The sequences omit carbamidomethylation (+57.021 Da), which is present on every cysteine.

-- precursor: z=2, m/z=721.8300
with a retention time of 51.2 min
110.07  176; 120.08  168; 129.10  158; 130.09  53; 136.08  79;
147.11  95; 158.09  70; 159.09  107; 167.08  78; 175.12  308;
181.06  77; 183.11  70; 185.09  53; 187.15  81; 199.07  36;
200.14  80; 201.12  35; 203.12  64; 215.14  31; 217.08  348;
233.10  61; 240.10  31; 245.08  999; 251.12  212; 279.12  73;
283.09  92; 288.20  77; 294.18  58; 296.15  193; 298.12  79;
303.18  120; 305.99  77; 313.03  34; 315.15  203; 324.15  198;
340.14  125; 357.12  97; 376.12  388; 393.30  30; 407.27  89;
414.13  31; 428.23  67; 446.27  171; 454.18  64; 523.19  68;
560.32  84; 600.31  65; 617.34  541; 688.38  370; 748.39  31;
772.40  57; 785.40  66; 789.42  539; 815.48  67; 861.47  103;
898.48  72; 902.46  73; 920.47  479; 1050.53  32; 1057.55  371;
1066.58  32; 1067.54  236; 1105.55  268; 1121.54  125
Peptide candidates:
1. DEMFMTAGNGTIR: 0.99
PTMs: none | Calculated mass: 1441.6330 Da | Protein match: Cilia- and flagella-associated protein 52 (CFAP52, Q8N1V2) | Protein positions: 171-183 | Precursor neutral mass: 1441.645 Da | Order not shown by the fragments: D1-E2, G10-T11
Assigned peaks: 120.08 is immonium F; 158.09 is y1-17; 175.12 is y1; 187.15 is int. TI-28; 215.14 is int. TI; 217.08 is a2; 233.10 is int. MT; 245.08 is b2; 251.12 is int. MF-28; 279.12 is int. MF; 288.20 is y2; 376.12 is b3; 446.27 is y4; 523.19 is b4; 560.32 is y5; 600.31 is y6-17; 617.34 is y6; 688.38 is y7; 772.40 is y8-17; 789.42 is y8; 902.46 is y9-18; 920.47 is y9; 1067.54 is y10

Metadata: Organism: Homo sapiens. The proteins had been digested by trypsin. For these spectra the fragmentation method was HCD.